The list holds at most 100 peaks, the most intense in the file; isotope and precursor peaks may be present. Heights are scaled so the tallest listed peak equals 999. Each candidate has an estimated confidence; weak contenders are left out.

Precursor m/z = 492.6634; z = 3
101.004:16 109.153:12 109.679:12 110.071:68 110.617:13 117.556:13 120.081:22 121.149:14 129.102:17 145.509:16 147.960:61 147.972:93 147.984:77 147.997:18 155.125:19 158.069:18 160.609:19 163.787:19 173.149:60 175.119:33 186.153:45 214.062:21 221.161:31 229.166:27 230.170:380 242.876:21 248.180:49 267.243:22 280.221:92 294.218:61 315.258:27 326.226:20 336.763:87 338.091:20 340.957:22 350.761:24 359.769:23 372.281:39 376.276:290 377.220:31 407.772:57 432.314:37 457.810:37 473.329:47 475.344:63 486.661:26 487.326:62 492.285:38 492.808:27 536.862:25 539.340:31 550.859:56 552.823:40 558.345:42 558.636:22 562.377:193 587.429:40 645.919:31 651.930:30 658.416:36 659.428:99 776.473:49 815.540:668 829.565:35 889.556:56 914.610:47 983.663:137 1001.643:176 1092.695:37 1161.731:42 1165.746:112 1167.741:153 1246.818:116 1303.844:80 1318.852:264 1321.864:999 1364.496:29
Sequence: (tmt)-K(tmt)LDVSVK(tmt)
Reliability: 0.99
Other possibilities: -
Theoretical neutral mass: 1474.9691 Da
Mass error: -0.5 ppm
Residues whose order the peaks leave open: none
Assignments: 815.540 (b3); 230.170 (whole tag); 376.276 (y1); 562.377 (y3); 1001.643 (b5); 475.344 (y2); 294.218 (b1(2+)); 550.859 (b6(2+)); 889.556 (y6); 776.473 (y5); 914.610 (b4); 587.429 (b1); 457.810 (b4(2+)); 486.661 (precursor-H2O(3+)); 350.761 (b2(2+))

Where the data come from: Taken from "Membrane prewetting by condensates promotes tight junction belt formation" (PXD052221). Sample source (organism): Canis lupus familiaris. Proteins were cut into peptides with trypsin. MS/MS acquired on Orbitrap Fusion Lumos.